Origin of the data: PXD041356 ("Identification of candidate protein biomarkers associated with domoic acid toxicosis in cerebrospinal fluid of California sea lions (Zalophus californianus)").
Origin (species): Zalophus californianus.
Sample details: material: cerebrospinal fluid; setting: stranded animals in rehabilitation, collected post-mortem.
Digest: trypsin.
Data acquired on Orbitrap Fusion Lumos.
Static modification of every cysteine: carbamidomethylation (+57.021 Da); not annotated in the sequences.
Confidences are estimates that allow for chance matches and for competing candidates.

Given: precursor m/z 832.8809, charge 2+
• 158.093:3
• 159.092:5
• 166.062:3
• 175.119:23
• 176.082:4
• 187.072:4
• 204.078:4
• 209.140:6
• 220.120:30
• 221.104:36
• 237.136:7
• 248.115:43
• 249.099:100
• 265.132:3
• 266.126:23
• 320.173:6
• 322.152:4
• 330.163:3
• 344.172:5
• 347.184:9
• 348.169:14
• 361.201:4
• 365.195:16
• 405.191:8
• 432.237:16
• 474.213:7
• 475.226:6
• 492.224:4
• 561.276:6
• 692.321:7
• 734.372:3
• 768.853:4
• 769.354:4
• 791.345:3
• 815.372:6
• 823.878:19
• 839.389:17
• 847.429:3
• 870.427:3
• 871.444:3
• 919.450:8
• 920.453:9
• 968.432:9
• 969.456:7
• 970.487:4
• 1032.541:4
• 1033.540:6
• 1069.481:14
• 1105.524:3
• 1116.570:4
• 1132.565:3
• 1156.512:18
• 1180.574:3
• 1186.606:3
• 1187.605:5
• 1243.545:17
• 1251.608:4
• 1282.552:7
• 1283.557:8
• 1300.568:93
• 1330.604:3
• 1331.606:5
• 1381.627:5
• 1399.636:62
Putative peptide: QHVGSSTEFMEAWR 0.99
Modifications: none
Elemental formula: C72H105N21O23S
Matched intensity: 74%
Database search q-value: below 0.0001
Source protein: Calretinin (CALB2, A0A6J2F591)
Observed mass: 1663.747 Da
Order taken from the database: none
Assignments:
• 158.093:3 "y(1)-NH3"
• 159.092:5 "immonium W"
• 166.062:3 "n/a"
• 175.119:23 "y(1)"
• 176.082:4 "n/a"
• 187.072:4 "n/a"
• 204.078:4 "n/a"
• 209.140:6 "int HV-CO"
• 220.120:30 "n/a"
• 221.104:36 "n/a"
• 237.136:7 "int HV"
• 248.115:43 "b(2)-H2O"
• 249.099:100 "b(2)-NH3"
• 265.132:3 "n/a"
• 266.126:23 "b(2)"
• 320.173:6 "n/a"
• 322.152:4 "n/a"
• 330.163:3 "n/a"
• 344.172:5 "y(2)-NH3"
• 347.184:9 "b(3)-H2O"
• 348.169:14 "b(3)-NH3"
• 361.201:4 "y(2)"
• 365.195:16 "b(3)"
• 405.191:8 "b(4)-NH3"
• 432.237:16 "y(3)"
• 474.213:7 "n/a"
• 475.226:6 "n/a"
• 492.224:4 "b(5)-NH3"
• 561.276:6 "y(4)"
• 692.321:7 "y(5)"
• 734.372:3 "n/a"
• 768.853:4 "y(13)(2+)"
• 769.354:4 "y(13)(2+) isotope"
• 791.345:3 "n/a"
• 815.372:6 "n/a"
• 823.878:19 "precursor-H2O(2+)"
• 839.389:17 "y(6)"
• 847.429:3 "n/a"
• 870.427:3 "n/a"
• 871.444:3 "n/a"
• 919.450:8 "n/a"
• 920.453:9 "n/a"
• 968.432:9 "y(7)"
• 969.456:7 "n/a"
• 970.487:4 "n/a"
• 1032.541:4 "n/a"
• 1033.540:6 "n/a"
• 1069.481:14 "y(8)"
• 1105.524:3 "n/a"
• 1116.570:4 "n/a"
• 1132.565:3 "n/a"
• 1156.512:18 "y(9)"
• 1180.574:3 "n/a"
• 1186.606:3 "n/a"
• 1187.605:5 "n/a"
• 1243.545:17 "y(10)"
• 1251.608:4 "n/a"
• 1282.552:7 "y(11)-H2O"
• 1283.557:8 "y(11)-H2O isotope"
• 1300.568:93 "y(11)"
• 1330.604:3 "n/a"
• 1331.606:5 "n/a"
• 1381.627:5 "y(12)-H2O"
• 1399.636:62 "y(12)"